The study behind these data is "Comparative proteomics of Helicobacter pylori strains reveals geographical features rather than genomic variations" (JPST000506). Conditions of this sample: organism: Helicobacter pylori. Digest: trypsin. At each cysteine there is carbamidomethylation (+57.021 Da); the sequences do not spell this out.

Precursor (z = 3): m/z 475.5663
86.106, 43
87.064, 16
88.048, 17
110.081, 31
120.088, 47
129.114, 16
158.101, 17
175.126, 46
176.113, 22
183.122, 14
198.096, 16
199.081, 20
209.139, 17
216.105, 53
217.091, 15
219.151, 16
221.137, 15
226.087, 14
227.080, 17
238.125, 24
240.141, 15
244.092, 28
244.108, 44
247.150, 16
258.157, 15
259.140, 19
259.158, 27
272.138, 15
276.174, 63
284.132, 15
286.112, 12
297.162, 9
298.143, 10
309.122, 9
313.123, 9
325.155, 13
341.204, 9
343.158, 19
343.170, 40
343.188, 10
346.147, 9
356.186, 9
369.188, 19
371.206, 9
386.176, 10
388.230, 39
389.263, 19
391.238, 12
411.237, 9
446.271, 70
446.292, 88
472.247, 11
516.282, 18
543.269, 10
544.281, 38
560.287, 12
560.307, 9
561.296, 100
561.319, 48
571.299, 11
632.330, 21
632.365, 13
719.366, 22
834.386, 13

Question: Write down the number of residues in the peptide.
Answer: Peptide length = 13 residues.

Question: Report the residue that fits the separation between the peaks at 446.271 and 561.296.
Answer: The spacing comes out at 115.025. That corresponds to asparagine (N) with deamidation, residue mass 115.027.

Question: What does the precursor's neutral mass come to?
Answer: From (m/z − 1.00728) × 3 we get 1423.677 Da.

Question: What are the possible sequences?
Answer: NEVFTDSAN(deam)GITR
Confidence: 99%

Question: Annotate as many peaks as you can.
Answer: 446.271: y4, 561.296: y5, 632.330: y6, 719.366: y7, 834.386: y8, 244.092: b2, 343.158: b3, 258.157: y2-H2O, 259.140: y2-NH3, 325.155: b3-H2O, 129.114: immonium R

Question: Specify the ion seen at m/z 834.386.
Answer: Assignment for m/z 834.386: y8, i.e. the last 8 residues (DSANGITR), charge 1+.